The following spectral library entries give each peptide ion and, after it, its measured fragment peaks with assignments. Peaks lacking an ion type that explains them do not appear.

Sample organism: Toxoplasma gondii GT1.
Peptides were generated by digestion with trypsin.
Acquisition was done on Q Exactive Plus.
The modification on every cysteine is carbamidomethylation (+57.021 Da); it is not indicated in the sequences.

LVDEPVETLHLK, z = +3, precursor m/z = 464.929
185.164 ... 1.000 [a2]
468.779 ... 0.635 [y8++]
740.428 ... 0.522 [y6]
169.133 ... 0.417 [internal PV-CO]
936.548 ... 0.342 [y8]
217.081 ... 0.283 [internal DE-CO]
260.196 ... 0.270 [y2]
611.386 ... 0.252 [y5]
147.112 ... 0.245 [y1]
245.076 ... 0.230 [internal DE]
397.255 ... 0.217 [y3]
197.128 ... 0.216 [internal PV]
213.159 ... 0.206 [b2]
839.495 ... 0.204 [y7]
110.072 ... 0.179 [imm H]
342.129 ... 0.163 [internal DEP]
129.102 ... 0.159 [y1-H2O]
722.414 ... 0.142 [y6-H2O]
215.102 ... 0.141 [internal VD]
251.150 ... 0.133 [internal LH]
130.086 ... 0.130 [y1-NH3]
102.055 ... 0.124 [imm E]
459.773 ... 0.088 [y8-H2O++]
510.336 ... 0.087 [y4]
677.362 ... 0.083 [internal PVETLH]
352.198 ... 0.080 [internal TLH]
328.186 ... 0.079 [b3]
481.240 ... 0.078 [internal ETLH]
457.228 ... 0.074 [b4]
326.169 ... 0.069 [internal EPV]
524.298 ... 0.066 [y9-H2O++]
187.107 ... 0.057 [internal VD-CO]
361.713 ... 0.049 [y6-H2O++]
242.186 ... 0.044 [y2-H2O]
223.156 ... 0.042 [internal LH-CO]
Estimated confidence: 0.99

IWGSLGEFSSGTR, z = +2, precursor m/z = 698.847
1097.518 ... 1.000 [y11]
840.378 ... 0.583 [y8]
272.175 ... 0.384 [a2]
300.171 ... 0.292 [b2]
120.081 ... 0.263 [imm F]
159.091 ... 0.235 [imm W]
654.317 ... 0.203 [y6]
953.461 ... 0.180 [y9]
1040.496 ... 0.133 [y10]
240.134 ... 0.125 [internal GSL-H2O]
102.055 ... 0.121 [imm E]
426.211 ... 0.111 [b4-H2O]
258.144 ... 0.108 [internal GSL]
175.119 ... 0.098 [y1]
507.250 ... 0.096 [y5]
331.140 ... 0.094 [internal WGS]
1283.592 ... 0.055 [y12]
783.357 ... 0.050 [y7]
Estimated confidence: 0.99